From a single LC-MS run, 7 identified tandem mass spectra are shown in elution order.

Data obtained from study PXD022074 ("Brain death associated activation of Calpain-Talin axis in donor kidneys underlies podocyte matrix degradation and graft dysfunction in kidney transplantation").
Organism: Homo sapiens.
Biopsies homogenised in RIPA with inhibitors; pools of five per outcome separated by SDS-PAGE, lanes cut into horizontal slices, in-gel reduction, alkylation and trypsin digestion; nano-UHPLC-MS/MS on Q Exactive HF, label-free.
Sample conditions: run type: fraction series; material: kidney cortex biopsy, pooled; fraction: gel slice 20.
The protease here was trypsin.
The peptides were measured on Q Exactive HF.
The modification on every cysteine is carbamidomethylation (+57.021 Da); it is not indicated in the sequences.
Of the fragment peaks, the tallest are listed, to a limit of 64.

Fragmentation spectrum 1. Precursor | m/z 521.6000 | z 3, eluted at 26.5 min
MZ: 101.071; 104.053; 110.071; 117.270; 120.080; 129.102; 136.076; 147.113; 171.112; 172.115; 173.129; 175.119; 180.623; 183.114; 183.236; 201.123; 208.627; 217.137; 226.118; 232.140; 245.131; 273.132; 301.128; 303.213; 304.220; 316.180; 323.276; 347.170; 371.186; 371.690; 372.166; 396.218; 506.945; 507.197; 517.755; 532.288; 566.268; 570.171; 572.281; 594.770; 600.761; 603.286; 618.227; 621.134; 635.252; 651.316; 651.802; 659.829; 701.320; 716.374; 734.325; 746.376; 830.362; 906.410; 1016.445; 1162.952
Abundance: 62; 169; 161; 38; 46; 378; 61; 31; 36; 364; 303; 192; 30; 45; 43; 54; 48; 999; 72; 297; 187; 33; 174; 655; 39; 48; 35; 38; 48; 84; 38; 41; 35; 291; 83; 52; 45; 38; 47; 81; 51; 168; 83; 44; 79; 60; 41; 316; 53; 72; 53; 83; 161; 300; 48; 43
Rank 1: MILGNKCDVNDKR, probability 99%
Monoisotopic mass: 1561.7705 Da
Share of listed intensity explained: 49%
Observed mass: 1561.778 Da
Peak labels:
immonium M 104.053
int. LG 171.112
y1 175.119
a2 217.137
b2 245.131
y2 303.213
y5²⁺ 316.180
y8²⁺ 517.755
y4 532.288
y9-NH3²⁺ 566.268
y10-NH3²⁺ 594.770
y10²⁺ 603.286
y11-NH3²⁺ 651.316
y11²⁺ 659.829
y12²⁺ 716.374
y6 746.376
y7 906.410
Likely co-fragmented peptide: TVYHAEEVQCDGR [z=3] - b2 201.123, y2 232.140, y3 347.170, y4 507.197, b5 572.281, y5 635.252, b6 701.320, y6 734.325, b7 830.362

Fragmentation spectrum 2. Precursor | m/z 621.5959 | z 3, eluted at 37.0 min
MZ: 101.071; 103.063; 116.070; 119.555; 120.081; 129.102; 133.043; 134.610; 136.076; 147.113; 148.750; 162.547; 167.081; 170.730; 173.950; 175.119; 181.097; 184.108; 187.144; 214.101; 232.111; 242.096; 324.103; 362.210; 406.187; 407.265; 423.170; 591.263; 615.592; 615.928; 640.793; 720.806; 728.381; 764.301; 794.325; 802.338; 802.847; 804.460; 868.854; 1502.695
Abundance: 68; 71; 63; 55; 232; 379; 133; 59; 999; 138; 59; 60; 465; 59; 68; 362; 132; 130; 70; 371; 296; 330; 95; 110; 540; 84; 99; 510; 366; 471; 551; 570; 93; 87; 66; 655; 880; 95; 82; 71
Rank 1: QMYCVFNRNEDACR, probability 99%
Monoisotopic mass: 1861.7658 Da
Share of listed intensity explained: 72%
Observed mass: 1861.766 Da
Peak labels:
a1 101.071
immonium F 120.081
immonium C(cam) 133.043
immonium Y 136.076
y1 175.119
a2 232.111
b2-H2O 242.096
int. YC 324.103
y3 406.187
b3 423.170
y9²⁺ 591.263
parent-H2O³⁺ 615.592
parent-NH3³⁺ 615.928
y10²⁺ 640.793
y11²⁺ 720.806
y6 764.301
y12²⁺ 802.338
y12²⁺+i 802.847

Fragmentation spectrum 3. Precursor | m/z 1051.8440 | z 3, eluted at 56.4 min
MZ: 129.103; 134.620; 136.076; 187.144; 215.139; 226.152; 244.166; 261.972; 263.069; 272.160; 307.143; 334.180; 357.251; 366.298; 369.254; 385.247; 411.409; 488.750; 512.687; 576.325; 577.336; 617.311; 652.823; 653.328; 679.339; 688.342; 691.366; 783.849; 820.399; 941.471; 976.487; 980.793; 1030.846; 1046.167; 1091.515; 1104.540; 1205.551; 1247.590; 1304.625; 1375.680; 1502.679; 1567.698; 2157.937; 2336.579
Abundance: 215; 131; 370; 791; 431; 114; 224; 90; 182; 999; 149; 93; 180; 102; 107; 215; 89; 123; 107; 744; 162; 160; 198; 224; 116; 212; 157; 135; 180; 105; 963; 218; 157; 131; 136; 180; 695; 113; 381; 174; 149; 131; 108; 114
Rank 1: TLGLYGKDQQEAALVDM(+15.99)VNDGVEDLRCK, probability 99%
Monoisotopic mass: 3152.5118 Da
Share of listed intensity explained: 80%
Observed mass: 3152.510 Da
Peak labels:
y1-H2O 129.103
immonium Y 136.076
a2 187.144
b2 215.139
a3 244.166
int. DM(+15.99) 263.069
b3 272.160
y2 307.143
a4 357.251
b4 385.247
b9²⁺ 488.750
y4 576.325
b11²⁺ 617.311
b12²⁺ 652.823
b12²⁺+i 653.328
b13-H2O²⁺ 679.339
b13²⁺ 688.342
y5 691.366
y13²⁺ 783.849
y6 820.399
y8 976.487
parent-NH3³⁺ 1046.167
y9 1091.515
y10 1205.551
b12 1304.625
b13 1375.680
y13-CH4SO 1502.679

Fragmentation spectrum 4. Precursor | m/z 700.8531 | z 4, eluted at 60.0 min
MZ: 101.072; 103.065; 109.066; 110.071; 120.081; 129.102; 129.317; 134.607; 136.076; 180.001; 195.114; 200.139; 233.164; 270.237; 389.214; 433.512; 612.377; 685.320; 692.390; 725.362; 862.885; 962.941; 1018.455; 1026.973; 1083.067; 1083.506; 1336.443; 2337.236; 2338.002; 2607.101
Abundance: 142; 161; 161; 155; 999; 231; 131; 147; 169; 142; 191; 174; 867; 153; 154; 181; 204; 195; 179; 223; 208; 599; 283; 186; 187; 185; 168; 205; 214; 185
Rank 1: FIQVFLQSICDGERDENHPNLIR, probability 90%
Monoisotopic mass: 2799.3762 Da
Share of listed intensity explained: 55%
Observed mass: 2799.383 Da
Peak labels:
immonium H 110.071
immonium F 120.081
a2 233.164
b3 389.214
y5 612.377
y12²⁺ 725.362
y14²⁺ 862.885
y16²⁺ 962.941
y17-NH3²⁺ 1018.455
y17²⁺ 1026.973
y18²⁺ 1083.506

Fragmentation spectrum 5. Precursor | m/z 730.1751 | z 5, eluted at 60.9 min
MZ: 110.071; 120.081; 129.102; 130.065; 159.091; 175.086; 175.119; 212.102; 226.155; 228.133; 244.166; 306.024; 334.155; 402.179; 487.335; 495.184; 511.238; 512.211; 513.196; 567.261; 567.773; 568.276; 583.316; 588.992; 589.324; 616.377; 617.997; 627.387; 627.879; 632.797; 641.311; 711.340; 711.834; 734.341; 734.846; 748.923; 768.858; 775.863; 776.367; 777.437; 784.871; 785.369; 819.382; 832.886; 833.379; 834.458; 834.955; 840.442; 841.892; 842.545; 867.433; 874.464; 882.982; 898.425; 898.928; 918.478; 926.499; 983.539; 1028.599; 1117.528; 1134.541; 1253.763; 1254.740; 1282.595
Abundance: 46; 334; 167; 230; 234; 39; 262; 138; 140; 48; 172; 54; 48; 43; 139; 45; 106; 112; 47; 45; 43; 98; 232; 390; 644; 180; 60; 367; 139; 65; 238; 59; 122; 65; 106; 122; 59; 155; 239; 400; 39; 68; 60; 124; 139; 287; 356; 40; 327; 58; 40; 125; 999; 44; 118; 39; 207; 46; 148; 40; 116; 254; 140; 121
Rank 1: FNGGGHINHSIFWTNLSPNGGGEPKGELLEAIKR, probability 99%
Monoisotopic mass: 3645.8441 Da
Share of listed intensity explained: 79%
Observed mass: 3645.839 Da
Peak labels:
immonium H 110.071
immonium F 120.081
immonium W 159.091
y1 175.119
int. PN 212.102
int. PK 226.155
int. IN 228.133
int. FW 334.155
int. WTN 402.179
y4 487.335
b10²⁺ 511.238
int. PNGGGE 512.211
b11²⁺ 567.773
y17³⁺ 588.992
y17³⁺+i 589.324
y5 616.377
y18³⁺ 617.997
y11²⁺ 627.387
b12-NH3²⁺ 632.797
b12²⁺ 641.311
b13²⁺ 734.341
b13²⁺+i 734.846
y14²⁺ 748.923
b14-H2O²⁺ 775.863
b14-NH3²⁺ 776.367
y15²⁺ 777.437
b14²⁺ 784.871
b14²⁺+i 785.369
b15-H2O²⁺ 832.886
b15-NH3²⁺ 833.379
y16²⁺ 834.458
y16²⁺+i 834.955
b15²⁺ 841.892
y7 842.545
y17-NH3²⁺ 874.464
y17²⁺ 882.982
b16²⁺ 898.425
y18²⁺ 926.499
y9 1028.599
b11-NH3 1117.528
b11 1134.541
y11 1253.763

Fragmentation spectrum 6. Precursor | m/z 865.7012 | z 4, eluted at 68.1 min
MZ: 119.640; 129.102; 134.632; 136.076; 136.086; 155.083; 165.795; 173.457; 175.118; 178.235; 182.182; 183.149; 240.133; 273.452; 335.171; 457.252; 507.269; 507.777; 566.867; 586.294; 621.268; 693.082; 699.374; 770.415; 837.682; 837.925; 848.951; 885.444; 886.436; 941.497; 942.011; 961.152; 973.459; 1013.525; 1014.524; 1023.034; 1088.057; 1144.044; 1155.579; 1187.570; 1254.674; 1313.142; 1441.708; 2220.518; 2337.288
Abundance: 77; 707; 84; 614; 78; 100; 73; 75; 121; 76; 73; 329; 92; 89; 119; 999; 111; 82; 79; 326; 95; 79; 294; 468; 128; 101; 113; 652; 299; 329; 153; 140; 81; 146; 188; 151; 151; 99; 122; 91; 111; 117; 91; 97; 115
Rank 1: LPGPTLWASYSLEYGKAELEIQKDALEPGQR, probability 90%
Monoisotopic mass: 3458.7722 Da
Share of listed intensity explained: 61%
Observed mass: 3458.776 Da
Peak labels:
immonium Y 136.076
int. PG 155.083
y1 175.118
a2 183.149
y4 457.252
y9²⁺ 507.269
y5 586.294
y6 699.374
y7 770.415
y15²⁺ 848.951
y8 885.444
y17²⁺ 941.497
y25³⁺ 961.152
y9 1013.525
y18-NH3²⁺ 1014.524
y18²⁺ 1023.034
b11-H2O 1155.579
y11 1254.674

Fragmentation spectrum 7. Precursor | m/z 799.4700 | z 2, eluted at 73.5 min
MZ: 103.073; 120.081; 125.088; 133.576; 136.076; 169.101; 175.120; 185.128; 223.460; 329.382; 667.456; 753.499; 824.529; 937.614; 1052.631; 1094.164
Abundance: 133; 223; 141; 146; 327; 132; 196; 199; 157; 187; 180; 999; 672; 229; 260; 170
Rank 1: LALTM(+15.99)DLAPLLLAAR, probability 90%
Monoisotopic mass: 1596.9273 Da
Share of listed intensity explained: 59%
Observed mass: 1596.925 Da
Peak labels:
y1 175.120
b2 185.128
y7 753.499
y8 824.529
y9 937.614
y10 1052.631